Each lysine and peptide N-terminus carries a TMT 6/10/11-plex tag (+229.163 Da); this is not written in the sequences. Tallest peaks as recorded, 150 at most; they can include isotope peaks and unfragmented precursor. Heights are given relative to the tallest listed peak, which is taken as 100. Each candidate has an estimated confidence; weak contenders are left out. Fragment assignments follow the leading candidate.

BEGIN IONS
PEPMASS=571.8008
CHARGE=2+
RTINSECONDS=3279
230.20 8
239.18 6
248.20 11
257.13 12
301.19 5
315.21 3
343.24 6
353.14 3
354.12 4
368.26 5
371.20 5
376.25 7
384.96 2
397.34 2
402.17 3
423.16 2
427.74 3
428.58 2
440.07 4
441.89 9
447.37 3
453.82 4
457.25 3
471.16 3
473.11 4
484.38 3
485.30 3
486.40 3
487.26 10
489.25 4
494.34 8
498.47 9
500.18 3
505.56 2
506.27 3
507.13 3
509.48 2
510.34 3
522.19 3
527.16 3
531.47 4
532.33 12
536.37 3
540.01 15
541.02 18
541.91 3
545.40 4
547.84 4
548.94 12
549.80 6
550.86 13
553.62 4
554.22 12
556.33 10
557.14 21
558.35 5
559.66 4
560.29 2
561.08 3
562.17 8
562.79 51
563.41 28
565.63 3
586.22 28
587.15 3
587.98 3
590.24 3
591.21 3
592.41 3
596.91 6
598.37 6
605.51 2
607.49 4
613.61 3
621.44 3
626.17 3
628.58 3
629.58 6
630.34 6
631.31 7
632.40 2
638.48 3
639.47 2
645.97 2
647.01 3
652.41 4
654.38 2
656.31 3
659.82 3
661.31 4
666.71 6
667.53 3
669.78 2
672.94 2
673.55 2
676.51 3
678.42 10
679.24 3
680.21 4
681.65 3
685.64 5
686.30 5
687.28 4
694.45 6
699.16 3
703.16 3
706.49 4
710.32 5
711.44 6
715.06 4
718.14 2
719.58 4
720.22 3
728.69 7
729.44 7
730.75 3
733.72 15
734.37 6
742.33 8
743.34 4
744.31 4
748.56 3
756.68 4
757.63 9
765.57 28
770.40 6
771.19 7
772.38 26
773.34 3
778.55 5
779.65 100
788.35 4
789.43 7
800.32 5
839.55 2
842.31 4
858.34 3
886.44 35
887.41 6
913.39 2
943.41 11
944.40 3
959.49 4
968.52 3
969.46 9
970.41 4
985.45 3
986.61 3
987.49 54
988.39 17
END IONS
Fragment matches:
257.13 y2 +TH
371.20 y3 +N
557.14 y4 +W
656.31 y5 +V
301.19 b1 +A
487.26 b2 +W
586.22 b3 +V
772.38 b4 +W
886.44 b5 +N
987.49 b6 +T
969.46 b6-H2O
562.79 prec-H2O++
587.15 b3 isotope
773.34 b4 isotope
887.41 b5 isotope
988.39 b6 isotope
Best hit: AWVWNTH
Match confidence: 0.99
Mods: only the fixed ones | Formula: C52[13C]4H76N13[15N]O12 | Calculated mass: 1141.5872 Da | Intensity explained: 27% | Bonds covered: 6 of 6 | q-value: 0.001 | Protein match: Ran-specific GTPase-activating protein (RANBP1, P43487) | Location: 119-125 | Taxon: Homo sapiens | Observed mass: 1141.587 Da | Termini: one end was not made by the enzyme | Residues the ladder does not order: none

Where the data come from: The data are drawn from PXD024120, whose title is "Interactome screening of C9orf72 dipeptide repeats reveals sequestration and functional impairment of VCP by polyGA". Organism of origin: Homo sapiens. Experimental condition: strain: HEK293T; material: cells; extract: streptavidin pull-down of biotinylated proteins; mixed conditions: BioID2 alone, BioID2-polyGP, -polyGA, -polyPA, -polyGR, -polyPR, pools. Digestion of the proteins employed trypsin. The instrument was Orbitrap Fusion Lumos, and the fragmentation method was CID. Fragment m/z values are accurate only to about 0.5.